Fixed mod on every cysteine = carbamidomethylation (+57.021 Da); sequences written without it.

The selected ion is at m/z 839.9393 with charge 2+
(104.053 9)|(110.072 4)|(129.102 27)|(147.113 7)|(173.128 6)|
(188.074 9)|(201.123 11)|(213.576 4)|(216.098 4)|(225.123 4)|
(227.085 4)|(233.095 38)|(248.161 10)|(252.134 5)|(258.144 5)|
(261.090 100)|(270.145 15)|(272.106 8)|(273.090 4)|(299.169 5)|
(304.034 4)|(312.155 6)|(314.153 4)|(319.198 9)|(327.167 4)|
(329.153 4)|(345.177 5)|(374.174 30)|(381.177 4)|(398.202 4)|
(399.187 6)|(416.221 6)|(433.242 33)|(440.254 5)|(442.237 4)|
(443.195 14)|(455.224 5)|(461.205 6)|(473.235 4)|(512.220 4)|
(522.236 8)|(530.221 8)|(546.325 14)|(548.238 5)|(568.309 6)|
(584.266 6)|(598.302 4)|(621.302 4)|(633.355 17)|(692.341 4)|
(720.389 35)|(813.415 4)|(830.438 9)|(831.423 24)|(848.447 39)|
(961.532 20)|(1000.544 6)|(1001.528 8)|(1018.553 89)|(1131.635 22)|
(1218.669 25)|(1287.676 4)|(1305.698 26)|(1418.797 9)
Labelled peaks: 147.113 (y1+), 248.161 (y2+), 319.198 (y3+), 433.242 (y4+), 546.325 (y5+), 633.355 (y6+), 720.389 (y7+), 848.447 (y8+), 961.532 (y9+), 1018.553 (y10+), 1131.635 (y11+), 1218.669 (y12+), 1305.698 (y13+), 1418.797 (y14+), 261.090 (b2+), 374.174 (b3+), 461.205 (b4+), 548.238 (b5+), 831.423 (b8+), 129.102 (y1-H2O+), 830.438 (y8-H2O+), 1000.544 (y10-H2O+), 1001.528 (y10-NH3+), 443.195 (b4-H2O+), 813.415 (b8-H2O+), 233.095 (a2+), 173.128 (internal LS-CO), 201.123 (internal LS), 216.098 (internal QS), 258.144 (internal SLG), 299.169 (internal GIQ), 345.177 (internal SSLG), 104.053 (immonium M)
First choice: MELSSLGIQSSINATK
P(correct): 0.99
Modified residues: none; Molecular formula: C70H123N19O26S; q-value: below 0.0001; Source protein: Chromosome partitioning protein (parB, A0AAI8MN30); Location: 260-275; Taxon: Helicobacter cinaedi; Residues the ladder does not order: M1-E2

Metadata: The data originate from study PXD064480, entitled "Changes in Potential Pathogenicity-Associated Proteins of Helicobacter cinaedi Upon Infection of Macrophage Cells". The sample was prepared from Helicobacter cinaedi CCUG 18818 = ATCC BAA-847. Bacterial cells lysed in SDS/urea, reduced with DTT, alkylated with iodoacetamide, trypsin digested, StageTip desalted; nanoLC on 50 cm C18 column, Q Exactive HF-X DDA top-15 HCD; Mascot and X! Tandem search. Experimental condition: strain: ATCC BAA-847. Proteolysis was carried out with trypsin.